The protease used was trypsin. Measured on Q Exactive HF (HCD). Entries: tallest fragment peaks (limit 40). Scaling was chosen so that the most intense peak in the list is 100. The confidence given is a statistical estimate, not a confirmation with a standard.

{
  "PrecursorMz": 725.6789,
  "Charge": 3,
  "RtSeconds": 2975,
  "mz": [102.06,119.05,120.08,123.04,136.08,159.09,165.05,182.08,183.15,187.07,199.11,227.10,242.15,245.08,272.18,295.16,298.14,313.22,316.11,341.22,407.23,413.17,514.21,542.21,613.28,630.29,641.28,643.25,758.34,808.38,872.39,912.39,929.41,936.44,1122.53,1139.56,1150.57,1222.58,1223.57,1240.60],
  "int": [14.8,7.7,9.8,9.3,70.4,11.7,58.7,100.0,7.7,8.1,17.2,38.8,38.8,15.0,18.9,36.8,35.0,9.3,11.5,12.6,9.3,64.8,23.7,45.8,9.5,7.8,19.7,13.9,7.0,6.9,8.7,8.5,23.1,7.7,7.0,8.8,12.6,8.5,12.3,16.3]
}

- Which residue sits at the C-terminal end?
  Y, tyrosine.

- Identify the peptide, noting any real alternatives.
  AGIVC[+57.0215]EGANGPITPEADEVLY
Confidence: 99%
Also possible: n/a

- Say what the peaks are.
  E immonium	102.06
Y immonium	136.08
y1	182.08
EG internal	187.07
TP internal	199.11
PE internal	227.10
b3	242.15
DE internal	245.08
y2	295.16
PEA internal	298.14
a4	313.22
EAD internal	316.11
b4	341.22
PEAD internal	413.17
PEADE internal	542.21
b6	630.29
PEADEV internal	641.28
b8	758.34
b9	872.39
b10-NH3	912.39
b10	929.41
b12-NH3	1122.53
b12	1139.56
b13-H2O	1222.58
b13-NH3	1223.57
b13	1240.60

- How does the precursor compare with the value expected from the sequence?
  Theoretical m/z = 725.6807, thus error = -2.4 ppm.

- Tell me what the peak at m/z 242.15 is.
  The annotation at m/z 242.15 is b3, which stands for the first 3 residues (AGI), charge 1+.

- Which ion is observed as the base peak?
  m/z 182.08 is y1: the last residue (Y), charge 1+.